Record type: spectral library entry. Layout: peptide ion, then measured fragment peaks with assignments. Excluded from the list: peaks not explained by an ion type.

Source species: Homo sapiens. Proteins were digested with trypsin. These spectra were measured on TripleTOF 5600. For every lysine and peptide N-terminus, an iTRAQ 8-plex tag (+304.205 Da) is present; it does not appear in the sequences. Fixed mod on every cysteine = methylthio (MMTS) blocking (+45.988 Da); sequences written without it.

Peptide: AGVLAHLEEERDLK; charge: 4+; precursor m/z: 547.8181
[110.072 100] = immonium H
[433.268 65] = b(2)
[532.339 63] = b(3)
[645.424 29] = b(4)
[376.248 25] = b(1)
[716.456 23] = b(5)
[2188.257 21] = precursor
[451.319 18] = y(1)
[504.342 17] = a(3)
[1335.737 15] = y(8)
[736.908 9] = y(9)++
[251.150 7] = internal-HL
[1222.659 6] = y(7)
Match confidence: almost certain, 99%

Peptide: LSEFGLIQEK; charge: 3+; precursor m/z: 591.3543
[451.318 100] = y(1)
[838.476 91] = b(5)
[305.207 58] = cleaved tag
[418.303 55] = b(1)
[580.355 44] = y(2)
[951.532 44] = b(6)
[634.365 41] = b(3)
[691.393 35] = y(3)-NH3
[781.429 26] = b(4)
[803.479 22] = y(4)-H2O
Match confidence: almost certain, 99%

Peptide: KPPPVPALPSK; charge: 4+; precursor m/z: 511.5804
[737.506 100] = b(1)
[635.403 90] = y(3)
[538.347 50] = y(2)
[451.317 47] = y(1)
[391.237 31] = internal-PPPV
[1127.739 29] = b(5)
[169.098 27] = internal-PA
[305.210 24] = cleaved tag
[1295.829 14] = b(7)
[559.322 14] = internal-PPPVPA
[282.180 8] = internal-PAL
[195.114 8] = internal-PP
[167.119 7] = internal-PP-CO
Match confidence: almost certain, 99%